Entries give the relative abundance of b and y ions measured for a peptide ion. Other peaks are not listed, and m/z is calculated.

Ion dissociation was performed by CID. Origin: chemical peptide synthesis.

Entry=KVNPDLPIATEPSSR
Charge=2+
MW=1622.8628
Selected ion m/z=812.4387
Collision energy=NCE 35
228.171   0.1 b2; 262.151   0.9 y2;
342.214   4.9 b3; 349.183   0.7 y3;
374.185   0.1 y7^2; 439.261   0.8 b8^2;
439.266   0.8 b4; 446.236   25.0 y4;
479.254   1.7 y9^2; 525.303   0.5 b10^2;
535.796   1.8 y10^2; 554.293   18.4 b5;
575.278   6.5 y5; 593.309   0.1 y11^2;
638.351   0.5 b12^2; 641.836   9.3 y12^2;
667.377   21.1 b6; 676.326   9.1 y6;
681.867   1.2 b13^2; 698.857   8.3 y13^2;
725.383   0.3 b14^2; 747.363   13.9 y7;
748.391   6.5 y14^2; 764.430   0.9 b7;
860.447   4.0 y8; 877.514   5.0 b8;
948.551   3.5 b9; 957.500   100.0 y9;
1049.599   3.1 b10; 1070.584   37.5 y10;
1178.642   18.1 b11; 1185.611   4.5 y11;
1275.694   0.1 b12; 1282.664   54.8 y12;
1362.726   0.5 b13; 1396.707   15.5 y13;
1449.758   0.9 b14; 1495.775   6.2 y14

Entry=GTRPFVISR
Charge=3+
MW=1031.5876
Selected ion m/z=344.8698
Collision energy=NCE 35
158.092   6.5 b3^2; 159.076   5.5 b2;
175.119   38.1 y1; 188.121   19.8 y3^2;
237.655   5.5 y4^2; 262.151   20.7 y2;
280.153   5.3 b5^2; 311.190   3.4 y5^2;
329.687   100.0 b6^2; 359.716   2.0 y6^2;
375.235   65.4 y3; 386.229   28.7 b7^2;
412.230   0.8 b4; 429.745   4.3 b8^2;
437.767   8.6 y7^2; 474.303   7.6 y4;
488.290   1.8 y8^2; 559.299   8.1 b5;
621.372   0.1 y5; 658.367   14.1 b6

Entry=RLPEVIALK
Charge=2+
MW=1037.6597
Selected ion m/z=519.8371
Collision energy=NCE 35
147.113   2.0 y1; 222.663   0.1 y4^2;
260.197   19.4 y2; 270.192   2.7 b2;
272.197   0.1 y5^2; 331.234   21.3 y3;
354.724   0.5 b6^2; 441.787   0.5 y8^2;
444.318   8.3 y4; 446.784   1.5 b8^2;
496.288   20.7 b4; 543.386   12.0 y5;
595.356   51.2 b5; 672.429   0.7 y6;
708.440   52.3 b6; 769.482   9.9 y7;
779.477   100.0 b7; 882.566   5.3 y8;
892.561   80.6 b8

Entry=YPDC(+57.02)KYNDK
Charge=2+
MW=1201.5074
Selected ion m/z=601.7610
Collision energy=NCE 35
261.123   4.9 b2; 262.140   5.0 y2;
334.174   0.5 y5^2; 376.150   30.3 b3;
376.183   30.3 y3; 414.173   32.8 b6^2;
414.189   32.8 y6^2; 471.703   74.4 y7^2;
520.229   100.0 y8^2; 528.708   14.2 b8^2;
536.181   4.5 b4; 539.246   15.6 y4;
664.276   10.9 b5; 667.341   7.3 y5;
827.339   45.5 b6; 827.372   45.5 y6;
941.382   7.9 b7; 942.399   44.7 y7;
1039.451   11.8 y8; 1056.409   27.1 b8

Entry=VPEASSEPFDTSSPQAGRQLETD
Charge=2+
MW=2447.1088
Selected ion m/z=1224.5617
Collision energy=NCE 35
364.135   0.4 y3; 397.208   3.4 b4;
477.219   0.3 y4; 484.240   5.7 b5;
571.272   2.4 b6; 601.294   13.4 y11^2;
605.278   1.3 y5; 695.334   1.4 y13^2;
700.315   39.0 b7; 761.379   5.0 y6;
797.368   2.2 b8; 818.400   31.3 y7;
826.382   1.9 y15^2; 874.908   13.5 y16^2;
889.437   17.4 y8; 922.427   3.0 b18^2;
939.429   2.2 y17^2; 944.436   7.9 b9;
982.945   3.3 y18^2; 986.456   12.6 b19^2;
1017.496   3.2 y9; 1026.461   5.7 y19^2;
1059.463   51.3 b10; 1061.980   14.5 y20^2;
1114.549   93.2 y10; 1126.501   5.2 y21^2;
1160.511   18.0 b11; 1201.581   29.3 y11;
1247.543   4.3 b12; 1288.613   22.6 y12;
1334.575   15.0 b13; 1389.661   70.0 y13;
1431.627   0.6 b14; 1504.687   17.1 y14;
1559.686   6.1 b15; 1630.723   10.6 b16;
1651.756   4.9 y15; 1687.745   2.4 b17;
1748.809   100.0 y16; 1843.846   3.9 b18;
1877.851   9.9 y17; 1964.883   8.5 y18;
1971.904   0.7 b19

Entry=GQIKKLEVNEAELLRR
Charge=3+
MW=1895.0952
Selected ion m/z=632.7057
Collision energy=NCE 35
186.087   2.9 b2; 214.137   0.4 b4^2;
278.184   0.1 b5^2; 279.198   2.6 y4^2;
299.171   3.2 b3; 331.220   0.6 y2;
379.238   8.6 y6^2; 399.248   0.4 b7^2;
427.266   1.7 b4; 443.759   4.0 y7^2;
444.304   4.0 y3; 500.780   1.3 y8^2;
550.315   10.0 y9^2; 555.361   11.9 b5;
557.388   4.0 y4; 570.325   1.6 b10^2;
605.843   5.4 b11^2; 614.836   10.2 y10^2;
668.445   2.4 b6; 671.378   56.4 y11^2;
686.431   1.2 y5; 726.906   6.5 b13^2;
735.425   100.0 y12^2; 757.468   3.0 y6;
783.448   1.2 b14^2; 797.488   2.7 b7;
799.473   72.2 y13^2; 856.015   21.9 y14^2;
861.499   15.1 b15^2; 886.510   1.0 y7;
896.556   1.4 b8; 920.044   0.3 y15^2;
1000.553   0.7 y8; 1010.599   0.3 b9;
1099.622   0.3 y9; 1139.642   1.8 b10;
1210.679   0.1 b11; 1339.722   0.6 b12;
1341.749   0.2 y11; 1452.806   0.1 b13

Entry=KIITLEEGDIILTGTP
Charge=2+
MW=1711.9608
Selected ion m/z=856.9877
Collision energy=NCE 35
242.186   0.2 b2; 274.140   0.4 y3;
355.270   2.4 b3; 375.187   1.5 y4;
442.758   0.1 b8^2; 456.318   1.3 b4;
488.271   2.3 y5; 500.271   0.4 b9^2;
569.402   4.4 b5; 601.356   1.8 y6;
613.356   2.3 b11^2; 669.898   3.7 b12^2;
698.445   4.6 b6; 714.440   1.4 y7;
720.421   10.5 b13^2; 748.932   7.4 b14^2;
799.456   100.0 b15^2; 827.487   5.3 b7;
829.467   1.5 y8; 884.509   1.0 b8;
886.488   0.5 y9; 999.536   2.5 b9;
1015.531   1.6 y10; 1112.620   6.9 b10;
1144.573   2.3 y11; 1225.704   14.7 b11;
1257.657   0.6 y12; 1338.788   14.5 b12;
1358.705   1.5 y13; 1439.836   6.5 b13;
1471.789   0.4 y14; 1496.857   2.3 b14;
1584.873   0.1 y15; 1597.905   3.5 b15

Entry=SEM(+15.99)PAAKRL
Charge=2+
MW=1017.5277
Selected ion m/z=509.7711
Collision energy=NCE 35
217.082   7.5 b2; 244.171   2.0 y4^2;
279.690   1.6 y5^2; 288.203   7.1 y2;
328.216   14.3 y6^2; 364.117   14.1 b3;
366.173   0.6 b7^2; 401.734   100.0 y7^2;
416.298   8.4 y3; 444.224   31.7 b8^2;
466.255   7.0 y8^2; 487.335   20.9 y4;
532.207   1.7 b5; 558.372   3.6 y5;
603.244   2.2 b6; 655.425   94.6 y6;
731.339   0.3 b7; 802.460   7.7 y7;
887.440   3.4 b8

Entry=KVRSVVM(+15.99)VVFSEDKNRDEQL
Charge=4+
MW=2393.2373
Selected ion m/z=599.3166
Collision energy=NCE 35
228.171   1.3 b2; 236.156   0.3 b4^2;
260.160   16.6 y2; 272.830   2.9 b7^3;
285.690   1.9 b5^2; 301.495   0.7 y7^3;
305.853   1.1 b8^3; 335.224   7.4 b6^2;
338.876   2.6 b9^3; 382.851   2.2 y9^3;
384.272   2.8 b3; 387.691   2.9 y6^2;
389.203   10.2 y3; 408.742   14.4 b7^2;
451.738   15.5 y7^2; 458.276   29.4 b8^2;
460.885   2.8 y11^3; 471.304   3.4 b4;
493.907   15.9 y12^3; 498.266   10.7 b13^3;
504.230   3.3 y4; 507.810   30.2 b9^2;
509.252   36.7 y8^2; 570.372   15.8 b5;
575.942   15.2 y14^3; 578.978   39.0 b15^3;
581.344   70.6 b10^2; 608.965   11.1 y15^3;
617.289   17.5 y10^2; 624.860   5.6 b11^2;
631.012   11.7 b16^3; 660.331   5.0 y5;
669.354   53.7 b17^3; 669.441   53.7 b6;
689.382   22.2 b12^2; 690.823   100.0 y11^2;
712.369   19.1 b18^3; 723.032   16.5 y18^3;
740.357   59.0 y12^2; 746.895   28.2 b13^2;
755.055   40.9 b19^3; 756.055   55.0 y19^3;
774.374   17.3 y6; 789.892   49.7 y13^2;
816.476   9.1 b7; 863.409   23.4 y14^2;
902.469   3.8 y7; 912.943   2.9 y15^2;
915.544   4.4 b8; 962.478   0.3 y16^2;
1003.528   1.0 b17^2; 1014.613   4.0 b9;
1017.496   2.1 y8; 1068.049   2.3 b18^2;
1146.539   0.7 y9; 1161.681   0.4 b10;
1233.571   1.1 y10; 1380.639   0.1 y11;
1479.707   0.3 y12; 1492.783   0.1 b13

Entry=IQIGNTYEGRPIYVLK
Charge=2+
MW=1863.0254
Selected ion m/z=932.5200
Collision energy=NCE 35
260.197   1.2 y2; 355.234   4.3 b3;
359.265   5.8 y3; 473.298   8.0 y8^2;
522.329   11.9 y4; 526.298   2.5 b5;
615.317   4.8 b11^2; 619.351   3.1 y10^2;
627.346   4.9 b6; 669.874   3.1 y11^2;
671.859   6.0 b12^2; 726.896   9.9 y12^2;
732.465   30.9 y6; 753.391   17.6 b13^2;
755.407   11.0 y13^2; 790.409   2.5 b7;
802.925   47.1 b14^2; 811.949   100.0 y14^2;
859.467   12.1 b15^2; 875.978   7.7 y15^2;
888.567   9.6 y7; 919.452   6.0 b8;
945.588   48.6 y8; 976.473   1.5 b9;
1074.631   22.0 y9; 1132.575   53.7 b10;
1229.627   3.7 b11; 1237.694   30.5 y10;
1338.742   24.2 y11; 1342.711   28.9 b12;
1452.785   7.7 y12; 1505.775   20.9 b13;
1509.806   32.0 y13; 1604.843   43.6 b14;
1622.890   31.5 y14; 1717.927   38.5 b15

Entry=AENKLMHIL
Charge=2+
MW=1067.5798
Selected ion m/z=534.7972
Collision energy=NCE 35
201.087   5.6 b2; 222.116   0.3 b4^2;
245.186   6.4 y2; 257.146   0.3 y4^2;
315.130   1.8 b3; 344.178   0.4 b6^2;
382.245   12.9 y3; 412.708   45.0 b7^2;
434.757   29.0 y7^2; 443.225   3.4 b4;
469.250   100.0 b8^2; 499.279   3.6 y8^2;
513.285   11.9 y4; 556.309   4.0 b5;
626.369   8.9 y5; 687.349   9.7 b6;
754.464   3.2 y6; 824.408   24.4 b7;
868.507   6.0 y7; 937.492   3.7 b8;
997.550   0.1 y8

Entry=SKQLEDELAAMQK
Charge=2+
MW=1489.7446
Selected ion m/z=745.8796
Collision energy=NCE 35
216.134   7.3 b2; 275.171   7.9 y2;
331.189   1.6 y6^2; 344.193   17.7 b3;
351.177   0.5 b6^2; 406.212   28.3 y3;
415.698   0.6 b7^2; 453.223   1.0 y8^2;
457.277   16.5 b4; 472.240   1.1 b8^2;
477.249   48.3 y4; 543.277   3.5 b10^2;
548.286   44.8 y5; 574.287   4.5 y10^2;
586.320   27.5 b5; 608.798   2.6 b11^2;
638.316   15.4 y11^2; 661.370   31.9 y6;
672.827   5.3 b12^2; 701.346   40.2 b6;
702.364   28.8 y12^2; 790.413   45.3 y7;
830.389   11.8 b7; 905.440   78.9 y8;
943.473   24.5 b8; 1014.510   40.7 b9;
1034.482   81.2 y9; 1085.547   40.3 b10;
1147.566   100.0 y10; 1216.588   27.0 b11;
1275.625   68.4 y11; 1344.646   19.4 b12;
1403.720   0.1 y12